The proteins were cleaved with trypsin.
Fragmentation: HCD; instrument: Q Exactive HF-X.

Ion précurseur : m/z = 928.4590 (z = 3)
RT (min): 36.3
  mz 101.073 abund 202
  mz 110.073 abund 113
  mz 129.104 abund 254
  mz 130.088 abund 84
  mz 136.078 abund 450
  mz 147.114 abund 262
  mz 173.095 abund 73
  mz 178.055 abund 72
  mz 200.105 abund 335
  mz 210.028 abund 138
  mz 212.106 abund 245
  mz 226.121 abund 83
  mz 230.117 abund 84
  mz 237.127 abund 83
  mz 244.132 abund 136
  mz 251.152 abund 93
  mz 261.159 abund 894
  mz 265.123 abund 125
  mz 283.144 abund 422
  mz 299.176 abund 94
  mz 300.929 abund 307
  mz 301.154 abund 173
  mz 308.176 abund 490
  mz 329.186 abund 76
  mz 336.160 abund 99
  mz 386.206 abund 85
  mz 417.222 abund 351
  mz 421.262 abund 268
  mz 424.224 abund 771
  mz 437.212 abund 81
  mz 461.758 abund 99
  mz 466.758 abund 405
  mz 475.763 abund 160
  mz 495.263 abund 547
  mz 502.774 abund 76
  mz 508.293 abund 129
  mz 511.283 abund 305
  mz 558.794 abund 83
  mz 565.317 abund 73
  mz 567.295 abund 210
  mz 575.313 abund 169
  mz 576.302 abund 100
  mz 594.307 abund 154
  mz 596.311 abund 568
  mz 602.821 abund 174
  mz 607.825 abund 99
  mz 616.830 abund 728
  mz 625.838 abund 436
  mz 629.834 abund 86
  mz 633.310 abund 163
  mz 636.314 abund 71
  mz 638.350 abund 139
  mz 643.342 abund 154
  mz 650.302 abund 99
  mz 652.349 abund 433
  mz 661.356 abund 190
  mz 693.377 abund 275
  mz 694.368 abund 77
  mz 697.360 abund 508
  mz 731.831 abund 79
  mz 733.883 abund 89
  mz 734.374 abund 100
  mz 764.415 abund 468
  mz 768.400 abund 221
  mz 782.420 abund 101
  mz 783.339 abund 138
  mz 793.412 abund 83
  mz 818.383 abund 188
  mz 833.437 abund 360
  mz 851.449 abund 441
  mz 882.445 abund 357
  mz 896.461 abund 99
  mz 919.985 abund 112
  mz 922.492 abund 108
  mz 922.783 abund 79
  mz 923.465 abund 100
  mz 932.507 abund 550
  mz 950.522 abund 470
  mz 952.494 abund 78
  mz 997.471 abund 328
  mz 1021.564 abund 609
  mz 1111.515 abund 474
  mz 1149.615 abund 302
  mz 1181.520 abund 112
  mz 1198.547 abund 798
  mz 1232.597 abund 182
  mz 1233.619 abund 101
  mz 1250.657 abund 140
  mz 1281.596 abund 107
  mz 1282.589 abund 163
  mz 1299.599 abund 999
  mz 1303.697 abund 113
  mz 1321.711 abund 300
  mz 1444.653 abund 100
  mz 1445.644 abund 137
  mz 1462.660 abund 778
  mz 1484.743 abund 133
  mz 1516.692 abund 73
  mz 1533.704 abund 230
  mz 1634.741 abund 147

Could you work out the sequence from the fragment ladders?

In neutral form, the 3+ precursor at m/z 928.4590 has a mass of 2782.355 Da.

y ions read from the C-terminal end; the starting point is water plus a proton (19.018):
y1 147.114: +128.096 = K
y2 261.159: +114.045 = N
y3 424.224: +163.065 = Y
y4 495.263: +71.039 = A
y5 596.311: +101.048 = T
y6 697.360: +101.049 = T
y7 768.400: +71.040 = A
y8 882.445: +114.045 = N
y9 997.471: +115.026 = D
y10 1111.515: +114.044 = N
y11 1198.547: +87.032 = S
y12 1299.599: +101.052 = T
y13 1462.660: +163.061 = Y
y14 1533.704: +71.044 = A
y15 1634.741: +101.037 = T
Remainder from the last y ion to MH+: 1148.62 = a stretch of undetermined residues

b ions: N-terminus first, starting mass one proton (1.007):
b? 308.176: +307.169 = a stretch of undetermined residues
b? 421.262: +113.086 = L/I
b? 508.293: +87.031 = S
b? 565.317: +57.024 = G
b? 693.377: +128.060 = Q
b? 764.415: +71.038 = A
b? 851.449: +87.034 = S
b? 950.522: +99.073 = V
b? 1021.564: +71.042 = A
b? 1149.615: +128.051 = Q
b? 1250.657: +101.042 = T
b? 1321.711: +71.054 = A

Result: <307.169>LSGQASVAQTAYTSNDNATTAYNK, incomplete where a mass is shown. I and L are not distinguished.

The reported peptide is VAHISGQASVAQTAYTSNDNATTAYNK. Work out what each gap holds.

Gap 307.169 -> VAH (307.164)
Peptide mass: 2782.316 Da (calculated).

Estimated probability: 0.99
Peak assignments: [(101.073, "imm. Q"), (110.073, "imm. H"), (129.104, "y1-H2O"), (130.088, "y1-NH3"), (136.078, "imm. Y"), (147.114, "y1"), (173.095, "internal TA"), (200.105, "internal QA"), (212.106, "internal QT-H2O"), (230.117, "internal QT"), (237.127, "internal YT-CO"), (244.132, "y2-NH3"), (251.152, "internal HI"), (261.159, "y2"), (265.123, "internal YT"), (283.144, "internal AQT-H2O"), (299.176, "internal VAQ"), (301.154, "internal AQT"), (308.176, "b3"), (329.186, "internal ASVA"), (336.160, "internal TAY"), (386.206, "internal ISGQ"), (417.222, "b9-H2O^2"), (421.262, "b4"), (424.224, "y3"), (437.212, "internal TAYT"), (466.758, "b10-H2O^2"), (475.763, "b10^2"), (495.263, "y4"), (502.774, "b11-NH3^2"), (508.293, "b5"), (511.283, "b11^2"), (565.317, "b6"), (575.313, "b12^2"), (596.311, "y5"), (616.830, "b13-H2O^2"), (625.838, "b13^2"), (650.302, "y12^2"), (652.349, "b14-H2O^2"), (661.356, "b14^2"), (693.377, "b7"), (697.360, "y6"), (731.831, "y13^2"), (733.883, "b15-H2O^2"), (734.374, "b15-NH3^2"), (764.415, "b8"), (768.400, "y7"), (793.412, "b16^2"), (833.437, "b9-H2O"), (851.449, "b9"), (882.445, "y8"), (922.783, "precursor-NH3^3"), (932.507, "b10-H2O"), (950.522, "b10"), (997.471, "y9"), (1021.564, "b11"), (1111.515, "y10"), (1149.615, "b12"), (1181.520, "y11-NH3"), (1198.547, "y11"), (1250.657, "b13"), (1281.596, "y12-H2O"), (1282.589, "y12-H2O isotope"), (1299.599, "y12"), (1303.697, "b14-H2O"), (1321.711, "b14"), (1444.653, "y13-H2O"), (1445.644, "y13-NH3"), (1462.660, "y13"), (1533.704, "y14"), (1634.741, "y15")]